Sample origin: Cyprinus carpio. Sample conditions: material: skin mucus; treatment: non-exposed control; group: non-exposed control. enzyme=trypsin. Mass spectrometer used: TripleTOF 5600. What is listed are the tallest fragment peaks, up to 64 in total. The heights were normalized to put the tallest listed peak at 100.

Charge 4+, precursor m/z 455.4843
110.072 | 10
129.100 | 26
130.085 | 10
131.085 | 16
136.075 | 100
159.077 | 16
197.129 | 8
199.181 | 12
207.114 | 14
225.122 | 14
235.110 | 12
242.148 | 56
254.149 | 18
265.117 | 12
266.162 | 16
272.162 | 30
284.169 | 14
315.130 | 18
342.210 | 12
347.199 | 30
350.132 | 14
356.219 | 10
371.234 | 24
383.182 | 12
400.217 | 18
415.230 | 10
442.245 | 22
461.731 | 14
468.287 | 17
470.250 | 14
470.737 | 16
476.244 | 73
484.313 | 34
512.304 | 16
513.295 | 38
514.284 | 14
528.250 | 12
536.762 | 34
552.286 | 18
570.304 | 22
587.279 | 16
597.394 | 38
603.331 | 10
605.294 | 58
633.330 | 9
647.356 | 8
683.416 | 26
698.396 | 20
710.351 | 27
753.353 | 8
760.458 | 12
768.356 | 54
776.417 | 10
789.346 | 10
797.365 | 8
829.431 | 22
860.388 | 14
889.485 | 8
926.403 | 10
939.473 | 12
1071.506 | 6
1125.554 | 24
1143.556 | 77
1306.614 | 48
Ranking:
1) SALQLYADQMKQSAHK - firm
Mods: none; Theoretical neutral mass: 1817.9094 Da; Explained intensity: 54%; Cleavages seen: 11 of 15; Measured neutral mass: 1817.908 Da; Order taken from the database: S1-A2, D8-Q9, S13-A14, H15-K16
Assignments:
110.072 | 10 imm(H)
129.100 | 26 y1-H2O+
130.085 | 10 y1-NH3+
131.085 | 16 none
136.075 | 100 imm(Y)
159.077 | 16 b2+
197.129 | 8 none
199.181 | 12 none
207.114 | 14 none
225.122 | 14 none
235.110 | 12 none
242.148 | 56 internal-LQ
254.149 | 18 b3-H2O+
265.117 | 12 none
266.162 | 16 y2-H2O+
272.162 | 30 b3+
284.169 | 14 y2+
315.130 | 18 internal-ADQ
342.210 | 12 none
347.199 | 30 none
350.132 | 14 internal-YAD
356.219 | 10 none
371.234 | 24 none
383.182 | 12 none
400.217 | 18 b4+
415.230 | 10 internal-KQSA
442.245 | 22 y4+
461.731 | 14 none
468.287 | 17 none
470.250 | 14 y8-H2O++
470.737 | 16 y8-NH3++
476.244 | 73 none
484.313 | 34 none
512.304 | 16 none
513.295 | 38 b5+
514.284 | 14 none
528.250 | 12 y9-NH3++
536.762 | 34 y9++
552.286 | 18 y5-H2O+
570.304 | 22 y5+
587.279 | 16 none
597.394 | 38 none
603.331 | 10 none
605.294 | 58 none
633.330 | 9 none
647.356 | 8 none
683.416 | 26 none
698.396 | 20 y6+
710.351 | 27 y12++
753.353 | 8 none
760.458 | 12 none
768.356 | 54 none
776.417 | 10 none
789.346 | 10 none
797.365 | 8 none
829.431 | 22 y7+
860.388 | 14 none
889.485 | 8 none
926.403 | 10 none
939.473 | 12 y8-H2O+
1071.506 | 6 none
1125.554 | 24 y10-H2O+
1143.556 | 77 y10+
1306.614 | 48 y11+